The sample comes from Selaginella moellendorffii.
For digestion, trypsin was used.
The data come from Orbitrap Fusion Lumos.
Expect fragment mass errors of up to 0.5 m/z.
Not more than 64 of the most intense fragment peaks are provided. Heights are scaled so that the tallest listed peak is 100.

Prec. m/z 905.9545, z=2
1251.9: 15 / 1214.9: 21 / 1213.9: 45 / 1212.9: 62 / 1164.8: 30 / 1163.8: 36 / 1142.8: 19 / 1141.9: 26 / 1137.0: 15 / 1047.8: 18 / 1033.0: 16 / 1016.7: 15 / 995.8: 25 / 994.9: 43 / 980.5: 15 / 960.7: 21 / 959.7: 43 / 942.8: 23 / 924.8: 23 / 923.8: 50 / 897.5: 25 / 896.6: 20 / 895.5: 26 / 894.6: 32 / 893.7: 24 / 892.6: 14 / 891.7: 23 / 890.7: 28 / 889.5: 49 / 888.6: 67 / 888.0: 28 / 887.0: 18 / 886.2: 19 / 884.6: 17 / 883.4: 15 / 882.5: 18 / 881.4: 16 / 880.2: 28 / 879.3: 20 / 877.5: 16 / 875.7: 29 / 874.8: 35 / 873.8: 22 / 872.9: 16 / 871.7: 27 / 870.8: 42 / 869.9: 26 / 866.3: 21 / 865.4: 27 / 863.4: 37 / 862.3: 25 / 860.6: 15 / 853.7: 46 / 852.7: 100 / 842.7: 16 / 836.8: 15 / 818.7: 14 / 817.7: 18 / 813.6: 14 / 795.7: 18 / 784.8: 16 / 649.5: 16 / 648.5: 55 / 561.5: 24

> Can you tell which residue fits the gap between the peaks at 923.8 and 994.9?
That is a gap of 71.1, so it matches alanine (A) (residue mass 71.0).

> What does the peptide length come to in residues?
The peptide is 17 residues long.

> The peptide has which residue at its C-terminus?
R (arginine).

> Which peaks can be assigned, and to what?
{"561.5": "y5+", "648.5": "y6+ +S", "795.7": "y7+ +F", "852.7": "y8+ +G", "923.8": "y9+ +A", "994.9": "y10+ +A", "1141.9": "y11+ +M[+15.9949]", "1212.9": "y12+ +A", "817.7": "b7+", "888.6": "b8+ +A", "959.7": "b9+ +A", "1016.7": "b10+ +G", "1163.8": "b11+ +F", "649.5": "y6+ isotope", "853.7": "y8+ isotope", "889.5": "b8+ isotope", "924.8": "y9+ isotope", "960.7": "b9+ isotope", "995.8": "y10+ isotope", "1142.8": "y11+ isotope", "1164.8": "b11+ isotope", "1213.9": "y12+ isotope"}

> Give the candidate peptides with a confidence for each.
ELEQVAM[+15.9949]AAGFSSLSVR, 99%

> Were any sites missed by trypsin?
No.

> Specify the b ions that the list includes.
b7, b8, b9, b10 and b11.

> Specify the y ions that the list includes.
y5, y6, y7, y8, y9, y10, y11 and y12.